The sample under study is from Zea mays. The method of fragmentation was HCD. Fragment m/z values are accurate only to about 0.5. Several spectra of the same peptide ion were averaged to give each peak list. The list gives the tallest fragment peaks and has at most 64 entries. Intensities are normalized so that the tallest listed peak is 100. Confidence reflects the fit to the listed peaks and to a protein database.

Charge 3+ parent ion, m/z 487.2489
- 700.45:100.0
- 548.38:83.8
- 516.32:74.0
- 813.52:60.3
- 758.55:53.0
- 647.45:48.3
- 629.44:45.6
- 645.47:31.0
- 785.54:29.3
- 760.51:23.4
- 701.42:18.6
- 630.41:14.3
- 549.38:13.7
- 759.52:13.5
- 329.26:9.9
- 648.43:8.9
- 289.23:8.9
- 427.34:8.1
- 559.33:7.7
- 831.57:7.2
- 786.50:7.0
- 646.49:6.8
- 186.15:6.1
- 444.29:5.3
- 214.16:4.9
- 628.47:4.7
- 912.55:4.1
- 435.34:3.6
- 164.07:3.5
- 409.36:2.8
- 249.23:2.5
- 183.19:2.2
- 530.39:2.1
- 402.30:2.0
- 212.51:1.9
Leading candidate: REDDIALVNAGMR
ID confidence: confident
PTMs: none | Molecular formula: C59H102N20O21S | Theoretical neutral mass: 1458.7249 Da | Share of listed intensity explained: 73% | Order taken from the database: R1-D4, N9-R13
Fragment ions: [(289.23, "y2-NH3"), (516.32, "b4"), (548.38, "y5"), (629.44, "b5"), (630.41, "b5 iso1"), (647.45, "y6"), (648.43, "y6 iso1"), (700.45, "b6"), (701.42, "b6 iso1"), (760.51, "y7"), (785.54, "a7"), (813.52, "b7"), (831.57, "y8"), (912.55, "b8")]